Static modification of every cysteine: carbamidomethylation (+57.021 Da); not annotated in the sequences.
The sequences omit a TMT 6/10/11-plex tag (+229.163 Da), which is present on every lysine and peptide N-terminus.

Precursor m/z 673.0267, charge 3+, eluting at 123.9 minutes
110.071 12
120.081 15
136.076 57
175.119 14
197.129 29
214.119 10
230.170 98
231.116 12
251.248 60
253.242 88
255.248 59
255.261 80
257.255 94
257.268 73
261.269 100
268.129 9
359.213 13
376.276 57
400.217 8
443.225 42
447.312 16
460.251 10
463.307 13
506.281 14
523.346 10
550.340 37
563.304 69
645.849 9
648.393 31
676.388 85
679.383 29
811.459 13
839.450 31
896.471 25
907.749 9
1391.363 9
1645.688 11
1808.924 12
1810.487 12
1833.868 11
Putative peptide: EFGLYGTNNLESSK
Estimated confidence: 0.99
Calculated mass: 2016.0570 Da
Mass error: +0.6 ppm
Matched intensity: 45%
Bond coverage: 10 of 13
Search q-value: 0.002
Observed mass: 2016.058 Da
Stretches of unproven order: T7-L10
Interpreted peaks: 230.170 (intact tag) | 676.388 (b4) | 563.304 (b3) | 376.276 (y1) | 136.076 (Y immonium) | 443.225 (TNNL internal) | 550.340 (y3) | 839.450 (b5) | 648.393 (a4) | 679.383 (y4) | 896.471 (b6) | 120.081 (F immonium) | 506.281 (b2) | 463.307 (y2) | 359.213 (b1) | 811.459 (a5)

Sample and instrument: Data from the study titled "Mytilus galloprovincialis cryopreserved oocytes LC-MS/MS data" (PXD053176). Species: Mytilus galloprovincialis. The sample: material: oocytes; multiplexed conditions: seawater control, DMSO 1.5 M, ethylene glycol 1.5 M, each cryoprotectant with flash freezing or monitored slow freezing; fraction: 4. Digested with trypsin. Data acquired on LTQ Orbitrap Elite.